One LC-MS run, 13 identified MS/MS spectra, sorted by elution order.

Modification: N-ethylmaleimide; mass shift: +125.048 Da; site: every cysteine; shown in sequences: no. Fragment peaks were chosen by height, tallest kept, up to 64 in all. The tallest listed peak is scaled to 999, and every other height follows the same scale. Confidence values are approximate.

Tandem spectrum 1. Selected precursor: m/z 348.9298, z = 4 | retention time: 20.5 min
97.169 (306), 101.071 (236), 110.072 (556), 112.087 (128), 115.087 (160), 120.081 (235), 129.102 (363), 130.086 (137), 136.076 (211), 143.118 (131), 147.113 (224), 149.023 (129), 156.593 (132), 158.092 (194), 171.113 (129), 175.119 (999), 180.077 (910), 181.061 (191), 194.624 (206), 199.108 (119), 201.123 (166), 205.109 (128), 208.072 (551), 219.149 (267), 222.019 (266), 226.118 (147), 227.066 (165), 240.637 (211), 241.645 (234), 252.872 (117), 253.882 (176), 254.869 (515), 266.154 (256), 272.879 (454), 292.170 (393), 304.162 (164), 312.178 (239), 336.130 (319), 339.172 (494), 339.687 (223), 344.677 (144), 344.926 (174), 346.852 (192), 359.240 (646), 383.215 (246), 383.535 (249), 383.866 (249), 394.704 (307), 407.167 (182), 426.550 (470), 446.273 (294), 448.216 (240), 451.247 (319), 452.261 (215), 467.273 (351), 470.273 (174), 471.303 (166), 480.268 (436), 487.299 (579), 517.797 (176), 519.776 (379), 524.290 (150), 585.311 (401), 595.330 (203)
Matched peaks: {"175.119": "y1", "110.072": "imm H", "480.268": "y4", "467.273": "y8(2+)", "383.215": "y3", "448.216": "b8-H2O(2+)", "312.178": "y2", "101.071": "a1", "339.687": "y6(2+)", "452.261": "internal-RPTP", "240.637": "y4(2+)", "158.092": "y1-NH3", "517.797": "y9(2+)", "344.926": "prec-NH3(4+) isotope", "227.066": "b2-NH3", "344.677": "prec-NH3(4+)", "156.593": "y2(2+)", "112.087": "imm R-NH3"}
Likeliest peptide: QDDTVRPTPAHR
Estimated probability: 99%
Mods: none
Backbone bonds with an ion: 7 of 11
Protein: RNA helicase (Prp16, Q9VY54)

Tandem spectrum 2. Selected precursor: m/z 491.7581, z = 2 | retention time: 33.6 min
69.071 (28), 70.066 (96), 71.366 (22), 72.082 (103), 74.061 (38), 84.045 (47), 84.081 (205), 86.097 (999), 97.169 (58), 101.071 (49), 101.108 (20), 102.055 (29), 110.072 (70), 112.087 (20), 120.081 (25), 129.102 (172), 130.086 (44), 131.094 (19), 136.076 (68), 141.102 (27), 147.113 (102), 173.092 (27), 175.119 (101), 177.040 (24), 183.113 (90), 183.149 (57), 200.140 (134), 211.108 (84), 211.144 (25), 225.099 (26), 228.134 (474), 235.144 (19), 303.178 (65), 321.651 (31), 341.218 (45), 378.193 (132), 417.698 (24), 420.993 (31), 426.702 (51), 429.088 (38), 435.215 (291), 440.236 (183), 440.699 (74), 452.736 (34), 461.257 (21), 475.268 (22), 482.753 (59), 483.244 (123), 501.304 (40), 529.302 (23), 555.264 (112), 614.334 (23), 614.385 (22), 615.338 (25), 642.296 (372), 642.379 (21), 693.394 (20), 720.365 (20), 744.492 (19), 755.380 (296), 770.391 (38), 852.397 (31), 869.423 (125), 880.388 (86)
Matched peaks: {"86.097": "imm L/I", "228.134": "b2", "642.296": "y5", "755.380": "y6", "435.215": "y7(2+)", "440.236": "y3", "200.140": "a2", "378.193": "y6(2+)", "869.423": "y7", "483.244": "prec-NH3(2+)", "555.264": "y4", "175.119": "y1", "211.108": "b2-NH3", "110.072": "imm H", "303.178": "y2", "482.753": "prec-H2O(2+)", "426.702": "y7-NH3(2+)", "101.071": "imm Q", "84.045": "imm Q-NH3", "341.218": "b3", "852.397": "y7-NH3", "321.651": "y5(2+)", "112.087": "imm R-NH3"}
Likeliest peptide: INLSDHQR
Estimated probability: 99%
Mods: none
Backbone bonds with an ion: 7 of 7
Protein: Protein unc-13 homolog 4B (stac, Q9VBY8)

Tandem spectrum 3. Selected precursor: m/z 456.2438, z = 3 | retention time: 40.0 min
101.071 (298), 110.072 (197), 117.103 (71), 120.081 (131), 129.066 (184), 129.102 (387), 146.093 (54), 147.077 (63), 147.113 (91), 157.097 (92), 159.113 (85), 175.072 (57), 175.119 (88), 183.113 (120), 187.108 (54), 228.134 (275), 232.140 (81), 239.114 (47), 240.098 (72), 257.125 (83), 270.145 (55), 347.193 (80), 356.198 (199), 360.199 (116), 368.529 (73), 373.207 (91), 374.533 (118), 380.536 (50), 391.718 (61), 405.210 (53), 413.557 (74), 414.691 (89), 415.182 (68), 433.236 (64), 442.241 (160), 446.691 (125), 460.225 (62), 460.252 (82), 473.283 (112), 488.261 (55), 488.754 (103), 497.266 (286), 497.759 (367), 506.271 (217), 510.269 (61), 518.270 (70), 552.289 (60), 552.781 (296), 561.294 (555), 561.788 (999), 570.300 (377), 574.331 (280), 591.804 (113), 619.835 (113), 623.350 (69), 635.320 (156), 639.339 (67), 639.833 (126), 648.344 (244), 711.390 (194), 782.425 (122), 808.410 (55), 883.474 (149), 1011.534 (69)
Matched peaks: {"561.788": "y10-NH3(2+)", "561.294": "y10-H2O(2+)", "129.102": "internal-GV-CO", "570.300": "y10(2+)", "497.759": "y9-NH3(2+)", "101.071": "a2", "497.266": "y9-H2O(2+)", "574.331": "y5", "228.134": "b3", "648.344": "y12(2+)", "506.271": "y9(2+)", "110.072": "imm H", "711.390": "y6", "129.066": "b2", "442.241": "y8(2+)", "883.474": "y8", "639.833": "y12-NH3(2+)", "782.425": "y7", "360.199": "y3", "619.835": "y11(2+)", "473.283": "y4", "157.097": "internal-GV", "175.119": "y1", "257.125": "internal-QQ", "232.140": "y2", "347.193": "y6-H2O(2+)", "413.557": "y11(3+)", "1011.534": "y9", "639.339": "y12-H2O(2+)", "433.236": "y8-H2O(2+)", "391.718": "y7(2+)", "380.536": "y10(3+)", "239.114": "internal-HT"}
Likeliest peptide: AGVQQTAHTIQGR
Estimated probability: 99%
Mods: none
Backbone bonds with an ion: 12 of 12
Protein: Vinculin (Vinc, O46037)

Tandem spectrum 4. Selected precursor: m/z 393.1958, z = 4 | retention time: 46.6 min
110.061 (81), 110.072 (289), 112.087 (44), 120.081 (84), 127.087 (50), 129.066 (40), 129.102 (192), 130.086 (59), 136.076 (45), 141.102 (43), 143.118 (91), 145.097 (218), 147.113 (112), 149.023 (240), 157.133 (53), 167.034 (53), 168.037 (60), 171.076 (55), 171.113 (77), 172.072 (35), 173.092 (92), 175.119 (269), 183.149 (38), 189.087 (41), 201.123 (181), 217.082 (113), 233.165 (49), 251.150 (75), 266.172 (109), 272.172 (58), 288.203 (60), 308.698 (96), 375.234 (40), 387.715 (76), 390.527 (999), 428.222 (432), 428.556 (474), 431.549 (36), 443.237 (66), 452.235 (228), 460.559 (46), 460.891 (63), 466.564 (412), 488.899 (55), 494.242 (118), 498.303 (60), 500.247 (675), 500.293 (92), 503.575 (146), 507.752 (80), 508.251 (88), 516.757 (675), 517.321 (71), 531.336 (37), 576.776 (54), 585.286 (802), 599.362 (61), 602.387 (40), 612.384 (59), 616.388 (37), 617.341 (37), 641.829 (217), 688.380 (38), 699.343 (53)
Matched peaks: {"390.527": "y9(3+)", "585.286": "y9(2+)", "500.247": "y12(3+)", "516.757": "y8(2+)", "428.556": "y10(3+) isotope", "428.222": "y10(3+)", "466.564": "y11(3+)", "110.072": "imm H", "175.119": "y1", "452.235": "y7(2+)", "145.097": "a2", "641.829": "y10(2+)", "201.123": "internal-IS", "217.082": "internal-TD", "266.172": "y4(2+)", "173.092": "b2", "508.251": "y8-H2O(2+) isotope", "507.752": "y8-H2O(2+)", "387.715": "y6(2+)", "251.150": "internal-LH", "576.776": "y9-NH3(2+)", "699.343": "y11(2+)", "112.087": "imm R-NH3", "189.087": "internal-TD-CO", "375.234": "y3", "531.336": "y4"}
Likeliest peptide: ATDLHEEQDRISR
Estimated probability: 99%
Mods: none
Backbone bonds with an ion: 10 of 12

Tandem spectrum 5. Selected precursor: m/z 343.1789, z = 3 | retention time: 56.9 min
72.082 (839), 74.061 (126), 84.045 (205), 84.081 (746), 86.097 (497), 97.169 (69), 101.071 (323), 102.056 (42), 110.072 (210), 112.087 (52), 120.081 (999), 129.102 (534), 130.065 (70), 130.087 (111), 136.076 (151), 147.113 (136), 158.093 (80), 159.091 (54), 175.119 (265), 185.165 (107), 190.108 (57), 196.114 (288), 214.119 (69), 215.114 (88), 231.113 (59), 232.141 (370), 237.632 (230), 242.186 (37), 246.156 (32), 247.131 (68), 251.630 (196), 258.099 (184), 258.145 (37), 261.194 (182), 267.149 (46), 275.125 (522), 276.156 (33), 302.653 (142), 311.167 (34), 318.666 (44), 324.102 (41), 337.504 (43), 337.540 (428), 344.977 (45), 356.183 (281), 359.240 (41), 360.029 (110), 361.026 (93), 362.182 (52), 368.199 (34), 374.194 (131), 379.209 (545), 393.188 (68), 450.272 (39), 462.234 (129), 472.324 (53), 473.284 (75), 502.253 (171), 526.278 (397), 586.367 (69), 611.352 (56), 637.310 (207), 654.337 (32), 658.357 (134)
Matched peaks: {"120.081": "imm F", "72.082": "imm V", "379.209": "y3", "275.125": "b2", "526.278": "y4", "232.141": "y2", "101.071": "imm Q", "356.183": "b3-H2O", "175.119": "y1", "110.072": "imm H", "637.310": "y5-NH3", "84.045": "imm Q-NH3", "251.630": "b4(2+)", "502.253": "b4", "374.194": "b3", "215.114": "y2-NH3", "158.093": "y1-NH3", "247.131": "a2", "190.108": "y3(2+)", "112.087": "imm R-NH3", "362.182": "y3-NH3", "337.504": "prec-NH3(3+)", "654.337": "y5"}
Likeliest peptide: HHVQFFGR
Estimated probability: 99%
Mods: none
Backbone bonds with an ion: 6 of 7

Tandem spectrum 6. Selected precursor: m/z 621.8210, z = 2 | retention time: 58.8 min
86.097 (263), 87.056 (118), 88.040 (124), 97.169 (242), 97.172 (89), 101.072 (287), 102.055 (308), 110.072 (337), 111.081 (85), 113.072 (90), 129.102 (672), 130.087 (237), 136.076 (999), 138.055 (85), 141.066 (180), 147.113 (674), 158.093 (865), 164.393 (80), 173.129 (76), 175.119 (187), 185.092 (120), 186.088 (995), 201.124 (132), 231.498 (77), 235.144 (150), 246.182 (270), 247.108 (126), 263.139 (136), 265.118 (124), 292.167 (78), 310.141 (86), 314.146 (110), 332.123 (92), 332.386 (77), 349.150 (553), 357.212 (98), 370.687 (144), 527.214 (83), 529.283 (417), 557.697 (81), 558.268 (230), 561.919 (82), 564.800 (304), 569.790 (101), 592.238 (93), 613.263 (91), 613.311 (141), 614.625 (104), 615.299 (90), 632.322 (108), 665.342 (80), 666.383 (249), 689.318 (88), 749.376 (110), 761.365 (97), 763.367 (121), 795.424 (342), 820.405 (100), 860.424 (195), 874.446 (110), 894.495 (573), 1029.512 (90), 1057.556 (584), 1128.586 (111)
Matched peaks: {"136.076": "imm Y", "186.088": "b2", "158.093": "a2", "147.113": "y1", "129.102": "y1-H2O", "1057.556": "y8", "894.495": "y7", "349.150": "b3", "529.283": "y8(2+)", "795.424": "y6", "102.055": "imm E", "564.800": "y9(2+)", "246.182": "y2", "666.383": "y5", "130.087": "y1-NH3", "235.144": "internal-YV-CO", "613.311": "prec-NH3(2+)", "263.139": "internal-YV", "87.056": "a1", "1128.586": "y9", "357.212": "y3-H2O", "332.123": "b3-NH3", "292.167": "internal-YK"}
Likeliest peptide: NAYVEYKEVK
Estimated probability: 99%
Mods: none
Backbone bonds with an ion: 7 of 9

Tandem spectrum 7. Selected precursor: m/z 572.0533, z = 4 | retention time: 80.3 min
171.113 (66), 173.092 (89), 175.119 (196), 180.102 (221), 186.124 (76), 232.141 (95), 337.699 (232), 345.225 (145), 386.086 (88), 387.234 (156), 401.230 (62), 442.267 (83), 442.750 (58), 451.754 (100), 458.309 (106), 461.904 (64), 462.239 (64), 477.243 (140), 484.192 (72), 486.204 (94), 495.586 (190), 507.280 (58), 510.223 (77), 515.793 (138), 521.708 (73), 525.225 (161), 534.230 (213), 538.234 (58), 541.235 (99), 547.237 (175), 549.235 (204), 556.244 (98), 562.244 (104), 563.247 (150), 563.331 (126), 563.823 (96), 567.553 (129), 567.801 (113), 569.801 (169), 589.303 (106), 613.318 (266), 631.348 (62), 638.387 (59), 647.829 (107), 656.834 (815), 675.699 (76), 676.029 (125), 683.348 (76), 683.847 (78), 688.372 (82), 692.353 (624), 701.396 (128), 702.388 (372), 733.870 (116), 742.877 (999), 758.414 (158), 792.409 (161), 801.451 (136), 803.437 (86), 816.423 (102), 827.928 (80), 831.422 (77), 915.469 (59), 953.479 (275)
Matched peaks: {"742.877": "y14(2+)", "656.834": "y12(2+)", "692.353": "y13(2+)", "702.388": "b6", "953.479": "y8", "613.318": "y11(2+)", "175.119": "y1", "495.586": "y14(3+)", "569.801": "y10(2+)", "792.409": "y15(2+)", "345.225": "y3", "477.243": "y8(2+)", "801.451": "b7", "567.553": "prec-H2O(4+)", "701.396": "y6", "676.029": "y19(3+) isotope", "733.870": "y14-H2O(2+)", "567.801": "prec-NH3(4+)", "647.829": "y12-H2O(2+)", "458.309": "y4", "816.423": "y7", "451.754": "b8(2+)", "232.141": "y2", "173.092": "internal-TA", "442.267": "internal-KEIA", "827.928": "y16(2+)", "683.847": "y13-H2O(2+) isotope", "186.124": "internal-GK", "683.348": "y13-H2O(2+)", "675.699": "y19(3+)", "171.113": "internal-AV", "462.239": "y13(3+) isotope", "461.904": "y13(3+)", "401.230": "b7(2+)", "631.348": "b5", "638.387": "b6-CH4SO", "442.750": "b8-H2O(2+)"}
Likeliest peptide: LM[+15.9949]KEIAVTASSGKHDNELIGR
Estimated probability: 99%
Mods: oxidation on M2
Backbone bonds with an ion: 15 of 20
Protein: Protein unc-13 homolog 4B (stac, Q9VBY8)

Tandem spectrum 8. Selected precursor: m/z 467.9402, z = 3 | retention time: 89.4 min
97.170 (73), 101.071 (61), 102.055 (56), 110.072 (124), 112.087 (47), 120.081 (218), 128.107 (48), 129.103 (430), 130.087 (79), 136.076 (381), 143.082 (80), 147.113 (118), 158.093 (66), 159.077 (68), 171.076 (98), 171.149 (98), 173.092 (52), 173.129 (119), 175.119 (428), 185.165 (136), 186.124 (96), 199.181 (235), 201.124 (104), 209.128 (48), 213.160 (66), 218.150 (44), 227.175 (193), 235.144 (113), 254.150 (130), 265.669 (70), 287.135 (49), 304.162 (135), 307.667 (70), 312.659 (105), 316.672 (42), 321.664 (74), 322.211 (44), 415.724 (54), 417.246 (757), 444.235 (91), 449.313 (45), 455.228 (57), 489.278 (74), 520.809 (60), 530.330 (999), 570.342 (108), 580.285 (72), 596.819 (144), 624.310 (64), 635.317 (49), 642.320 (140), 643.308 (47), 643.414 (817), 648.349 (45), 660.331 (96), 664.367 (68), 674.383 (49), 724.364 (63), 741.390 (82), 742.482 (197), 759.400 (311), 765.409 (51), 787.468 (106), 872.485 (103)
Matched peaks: {"530.330": "y4", "643.414": "y5", "417.246": "y3", "175.119": "y1", "759.400": "b8", "199.181": "internal-IL-CO", "742.482": "y6", "227.175": "internal-IL", "642.320": "b7-H2O", "185.165": "internal-VI-CO", "304.162": "y2", "173.129": "internal-TV-CO", "201.124": "internal-TV", "872.485": "b9", "660.331": "b7", "186.124": "b2", "741.390": "b8-H2O", "321.664": "b7-H2O(2+)", "265.669": "y4(2+)", "158.093": "y1-NH3", "213.160": "internal-VI", "455.228": "b5-NH3", "102.055": "imm E", "173.092": "internal-TA", "287.135": "y2-NH3", "209.128": "y3(2+)", "643.308": "b7-NH3", "112.087": "imm R-NH3", "322.211": "y5(2+)"}
Likeliest peptide: GKTANSTVILIER
Estimated probability: 98%
Mods: none
Backbone bonds with an ion: 7 of 12
Protein: Uncharacterized protein, isoform G (Dmel\CG12065, A0A6H2EDG9)

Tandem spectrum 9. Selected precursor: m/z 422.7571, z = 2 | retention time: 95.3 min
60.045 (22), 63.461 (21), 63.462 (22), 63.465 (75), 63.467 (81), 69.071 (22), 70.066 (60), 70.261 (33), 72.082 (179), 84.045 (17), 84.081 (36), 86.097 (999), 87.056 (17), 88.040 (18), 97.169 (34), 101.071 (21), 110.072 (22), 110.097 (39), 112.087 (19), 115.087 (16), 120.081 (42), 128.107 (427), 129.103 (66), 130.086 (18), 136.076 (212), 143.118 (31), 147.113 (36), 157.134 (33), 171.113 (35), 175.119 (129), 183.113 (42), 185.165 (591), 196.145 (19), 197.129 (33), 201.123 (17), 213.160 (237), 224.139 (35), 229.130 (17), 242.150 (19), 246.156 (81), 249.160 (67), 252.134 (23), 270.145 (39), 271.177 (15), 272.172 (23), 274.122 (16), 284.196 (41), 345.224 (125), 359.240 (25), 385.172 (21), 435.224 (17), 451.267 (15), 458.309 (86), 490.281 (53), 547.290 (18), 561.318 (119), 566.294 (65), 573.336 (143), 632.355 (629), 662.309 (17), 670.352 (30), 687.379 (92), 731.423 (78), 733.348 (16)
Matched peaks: {"86.097": "imm L/I", "632.355": "y6", "185.165": "a2", "213.160": "b2", "72.082": "imm V", "175.119": "y1", "561.318": "y5", "731.423": "y7", "490.281": "y4", "284.196": "b3", "171.113": "internal-VA", "143.118": "internal-VA-CO", "359.240": "y3", "112.087": "imm R-NH3", "242.150": "internal-VAA", "274.122": "internal-AAM", "271.177": "y2-NH3"}
Likeliest peptide: IVAAMALR
Estimated probability: 98%
Mods: none
Backbone bonds with an ion: 6 of 7
Protein: Nuclear pore complex protein Nup133 (Nup133, Q9VCW3)

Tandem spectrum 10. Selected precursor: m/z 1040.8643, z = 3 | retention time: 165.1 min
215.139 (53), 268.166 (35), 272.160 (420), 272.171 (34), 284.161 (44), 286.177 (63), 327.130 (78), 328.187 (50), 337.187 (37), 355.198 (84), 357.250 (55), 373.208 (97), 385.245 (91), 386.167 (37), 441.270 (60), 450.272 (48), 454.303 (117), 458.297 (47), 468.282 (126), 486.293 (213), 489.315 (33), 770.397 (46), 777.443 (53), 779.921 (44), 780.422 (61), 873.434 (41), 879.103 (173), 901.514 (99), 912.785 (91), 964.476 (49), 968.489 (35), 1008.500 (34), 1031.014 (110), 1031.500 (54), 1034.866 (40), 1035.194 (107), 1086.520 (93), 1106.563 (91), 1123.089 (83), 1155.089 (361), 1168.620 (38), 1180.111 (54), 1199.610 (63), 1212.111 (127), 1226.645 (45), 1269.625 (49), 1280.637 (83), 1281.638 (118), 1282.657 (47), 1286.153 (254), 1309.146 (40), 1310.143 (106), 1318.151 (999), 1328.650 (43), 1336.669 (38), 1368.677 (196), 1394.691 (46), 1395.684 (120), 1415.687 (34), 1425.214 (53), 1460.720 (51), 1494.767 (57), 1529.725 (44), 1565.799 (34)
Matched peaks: {"1318.151": "y23(2+)", "272.160": "b3", "1155.089": "y20(2+)", "1286.153": "y23-CH4SO(2+)", "486.293": "b5", "1368.677": "y24(2+)", "1212.111": "y21(2+)", "468.282": "b5-H2O", "1035.194": "prec-NH3(3+)", "901.514": "y8", "385.245": "b4", "1106.563": "y19(2+)", "1123.089": "y20-CH4SO(2+)", "327.130": "internal-PDN", "286.177": "internal-ALT", "357.250": "a4", "1180.111": "y21-CH4SO(2+)", "215.139": "internal-LT", "1425.214": "y25(2+)", "1460.720": "y13", "1269.625": "y22(2+)", "458.297": "a5", "1226.645": "y11", "284.161": "internal-PVS", "1034.866": "prec-H2O(3+)", "1309.146": "y23-H2O(2+)", "1336.669": "y24-CH4SO(2+)", "268.166": "internal-ALT-H2O", "1008.500": "y17(2+)", "489.315": "y4"}
Likeliest peptide: SLALTPDNPPVWQQLSM[+15.9949]HSTPVSESVKR
Estimated probability: 90%
Mods: oxidation on M17
Backbone bonds with an ion: 12 of 27

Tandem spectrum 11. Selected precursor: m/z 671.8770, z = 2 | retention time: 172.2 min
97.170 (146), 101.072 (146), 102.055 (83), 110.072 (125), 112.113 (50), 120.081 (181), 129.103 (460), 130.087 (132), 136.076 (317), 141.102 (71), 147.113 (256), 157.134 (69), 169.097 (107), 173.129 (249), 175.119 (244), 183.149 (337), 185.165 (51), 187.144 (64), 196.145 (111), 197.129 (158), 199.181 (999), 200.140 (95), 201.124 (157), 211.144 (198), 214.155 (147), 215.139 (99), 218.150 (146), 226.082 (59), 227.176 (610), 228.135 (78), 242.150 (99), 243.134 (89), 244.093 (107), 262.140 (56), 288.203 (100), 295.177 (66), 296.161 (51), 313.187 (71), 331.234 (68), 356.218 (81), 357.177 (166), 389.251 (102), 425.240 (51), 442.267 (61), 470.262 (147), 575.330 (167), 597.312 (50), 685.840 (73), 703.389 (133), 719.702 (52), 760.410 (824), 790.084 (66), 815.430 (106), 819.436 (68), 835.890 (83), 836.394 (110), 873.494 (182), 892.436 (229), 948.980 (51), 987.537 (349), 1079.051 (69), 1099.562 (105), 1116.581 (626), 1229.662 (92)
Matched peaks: {"199.181": "a2", "760.410": "y6", "1116.581": "y9", "227.176": "b2", "987.537": "y8", "175.119": "y1", "873.494": "y7", "575.330": "y4", "357.177": "internal-LEN", "197.129": "internal-TL-H2O", "470.262": "b4", "101.072": "imm Q", "703.389": "y5", "244.093": "internal-EN", "1099.562": "y9-NH3", "389.251": "y3", "288.203": "y2", "215.139": "internal-TL", "200.140": "internal-NL-CO", "1229.662": "y10", "243.134": "internal-LE", "102.055": "imm E", "356.218": "b3", "228.135": "internal-NL", "187.144": "internal-TL-CO", "442.267": "a4", "226.082": "internal-EN-H2O"}
Likeliest peptide: ILENLGQWTLR
Estimated probability: 99%
Mods: none
Backbone bonds with an ion: 10 of 10
Protein: Mediator of RNA polymerase II transcription subunit 12 (kto, Q9VW47)

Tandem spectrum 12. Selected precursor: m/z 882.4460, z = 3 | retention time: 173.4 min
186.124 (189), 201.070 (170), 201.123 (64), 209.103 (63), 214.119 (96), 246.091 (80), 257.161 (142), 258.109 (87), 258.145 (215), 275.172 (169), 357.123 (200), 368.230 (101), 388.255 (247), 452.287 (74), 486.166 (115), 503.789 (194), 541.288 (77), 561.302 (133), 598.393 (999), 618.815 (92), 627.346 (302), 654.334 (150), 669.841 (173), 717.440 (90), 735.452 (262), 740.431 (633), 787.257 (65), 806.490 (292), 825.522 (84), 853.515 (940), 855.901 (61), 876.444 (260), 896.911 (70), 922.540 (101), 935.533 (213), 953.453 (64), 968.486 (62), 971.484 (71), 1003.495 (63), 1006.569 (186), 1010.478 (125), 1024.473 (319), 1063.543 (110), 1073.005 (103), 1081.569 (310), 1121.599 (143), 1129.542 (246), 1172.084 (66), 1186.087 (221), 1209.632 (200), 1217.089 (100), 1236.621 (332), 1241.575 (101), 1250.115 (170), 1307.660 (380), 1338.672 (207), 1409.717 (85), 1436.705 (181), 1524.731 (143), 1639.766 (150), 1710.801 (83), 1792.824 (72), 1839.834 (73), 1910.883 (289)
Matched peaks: {"598.393": "y5", "853.515": "b7", "740.431": "b6", "1307.660": "y12", "1236.621": "y11", "1024.473": "b17(2+)", "1081.569": "b8", "627.346": "b5", "806.490": "y7", "1910.883": "b16", "735.452": "y6", "876.444": "prec-H2O(3+)", "388.255": "y3", "1129.542": "b19(2+)", "1186.087": "b20(2+)", "258.145": "y2-NH3", "935.533": "y8", "1338.672": "b10", "1209.632": "b9", "357.123": "internal-CQ", "503.789": "y9(2+)", "1006.569": "y9", "1436.705": "y13", "669.841": "b10(2+)", "1250.115": "b21(2+)", "275.172": "y2", "1639.766": "b13", "654.334": "y12(2+)", "1524.731": "b12", "1121.599": "y10", "257.161": "y2-H2O", "561.302": "y10(2+)", "486.166": "internal-CQE", "1073.005": "b18(2+)", "368.230": "y6(2+)", "618.815": "y11(2+)", "258.109": "internal-QE", "1409.717": "b11", "825.522": "a7", "1710.801": "b14", "541.288": "b8(2+)", "452.287": "internal-PIIQ", "1839.834": "b15", "1792.824": "y15", "896.911": "y15(2+)", "953.453": "y16(2+)", "209.103": "internal-AH", "855.901": "b14(2+)"}
Likeliest peptide: LRDIEILCQEADDAEAHPIIQK
Estimated probability: 99%
Mods: only the fixed ones
Backbone bonds with an ion: 17 of 21

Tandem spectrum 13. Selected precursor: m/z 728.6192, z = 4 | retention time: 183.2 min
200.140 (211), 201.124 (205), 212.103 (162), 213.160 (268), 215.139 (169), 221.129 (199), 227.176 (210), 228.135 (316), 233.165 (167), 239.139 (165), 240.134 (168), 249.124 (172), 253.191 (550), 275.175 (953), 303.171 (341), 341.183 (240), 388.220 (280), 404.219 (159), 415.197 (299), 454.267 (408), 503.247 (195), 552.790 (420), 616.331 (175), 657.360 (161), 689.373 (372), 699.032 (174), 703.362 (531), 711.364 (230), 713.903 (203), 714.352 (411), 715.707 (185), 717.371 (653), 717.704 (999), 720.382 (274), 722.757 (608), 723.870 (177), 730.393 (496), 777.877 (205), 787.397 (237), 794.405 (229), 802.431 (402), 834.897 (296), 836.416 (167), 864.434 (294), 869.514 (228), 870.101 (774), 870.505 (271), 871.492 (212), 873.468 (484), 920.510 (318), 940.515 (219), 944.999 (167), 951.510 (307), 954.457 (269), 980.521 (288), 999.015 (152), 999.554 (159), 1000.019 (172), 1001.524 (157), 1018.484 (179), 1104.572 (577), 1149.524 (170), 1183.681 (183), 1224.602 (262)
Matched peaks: {"703.362": "y7", "873.468": "y9", "802.431": "y8", "834.897": "b15(2+)", "388.220": "y4", "954.457": "b18-H2O(2+)", "503.247": "y5", "616.331": "y6"}
Likeliest peptide: TGHKADFIINTCNAGVGTLAVSIDGPSK
Estimated probability: 90%
Mods: only the fixed ones
Backbone bonds with an ion: 7 of 27

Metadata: The sample material stems from Drosophila melanogaster. Experimental condition: strain: S2R+; material: cells; genotype: control knockdown (lacZ dsRNA). Proteins were subjected to digestion with trypsin. Acquisition details: instrument Q Exactive Plus, fragmentation HCD.